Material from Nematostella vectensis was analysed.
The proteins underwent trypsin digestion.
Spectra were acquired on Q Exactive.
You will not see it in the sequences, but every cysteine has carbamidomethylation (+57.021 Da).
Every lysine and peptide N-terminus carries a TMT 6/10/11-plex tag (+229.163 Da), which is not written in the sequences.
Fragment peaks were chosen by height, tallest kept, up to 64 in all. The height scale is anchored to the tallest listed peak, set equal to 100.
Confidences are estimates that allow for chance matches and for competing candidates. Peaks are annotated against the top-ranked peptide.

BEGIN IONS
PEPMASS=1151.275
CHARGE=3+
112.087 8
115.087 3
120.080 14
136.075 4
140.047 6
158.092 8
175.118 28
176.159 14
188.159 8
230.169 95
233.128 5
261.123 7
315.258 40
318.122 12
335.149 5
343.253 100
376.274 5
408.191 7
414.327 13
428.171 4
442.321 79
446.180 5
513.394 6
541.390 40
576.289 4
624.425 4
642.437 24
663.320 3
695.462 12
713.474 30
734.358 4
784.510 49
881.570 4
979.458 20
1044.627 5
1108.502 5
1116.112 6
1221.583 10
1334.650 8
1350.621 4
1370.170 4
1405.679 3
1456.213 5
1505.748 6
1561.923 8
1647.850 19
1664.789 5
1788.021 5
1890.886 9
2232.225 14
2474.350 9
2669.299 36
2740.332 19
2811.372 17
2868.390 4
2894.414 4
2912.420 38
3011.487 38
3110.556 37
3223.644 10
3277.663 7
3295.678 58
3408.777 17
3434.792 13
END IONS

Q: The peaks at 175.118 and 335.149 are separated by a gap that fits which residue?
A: A residue mass of 160.031, that of cysteine (C) with carbamidomethylation, matches the observed gap of 160.031.

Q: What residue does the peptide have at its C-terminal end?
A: The residue is arginine (R).

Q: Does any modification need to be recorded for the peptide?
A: No, nothing to report.

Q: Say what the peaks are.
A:
175.118	y1 +R
335.149	y2 +C
576.289	y4 +LQ
663.320	y5 +S
734.358	y6 +A
979.458	y9 +GST
1108.502	y10 +E
1221.583	y11 +L
1350.621	y12 +E
1664.789	y15 +NTV
1890.886	y17 +PE
1334.650	y23(2+)
1370.170	y24(2+) +A
1405.679	y25(2+) +A
1456.213	y26(2+) +T
1505.748	y27(2+) +V
343.253	b1 +L
442.321	b2 +V
541.390	b3 +V
642.437	b4 +T
713.474	b5 +A
784.510	b6 +A
881.570	b7 +P
1044.627	b8 +Y
1561.923	b12
1788.021	b14 +PE
1116.112	b18(2+)
3277.663	b28
158.092	y1-NH3
318.122	y2-NH3
446.180	y3-NH3
2894.414	y26-NH3
624.425	b4-H2O
695.462	b5-H2O
315.258	a1
414.327	a2
513.394	a3
233.128	int PY-CO
261.123	int PY
408.191	int PYF
112.087	R-NH3 immonium
120.080	F immonium
136.075	Y immonium
230.169	whole tag

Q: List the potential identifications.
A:
* LVVTAAPYFITRPENTVELEGSTASLQCR (prob. 99%)

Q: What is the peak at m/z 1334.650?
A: That peak, m/z 1334.650, is y23(2+): the last 23 residues (PYFITRPENTVELEGSTASLQCR), charge 2+.

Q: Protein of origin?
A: Cell adhesion molecule-related/down-regulated by oncogenes (V9GVF2), residues 443 to 471.

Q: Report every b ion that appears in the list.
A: b1, b2, b3, b4, b5, b6, b7, b8, b12, b14, b18 and b28.

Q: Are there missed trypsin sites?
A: Count: 0.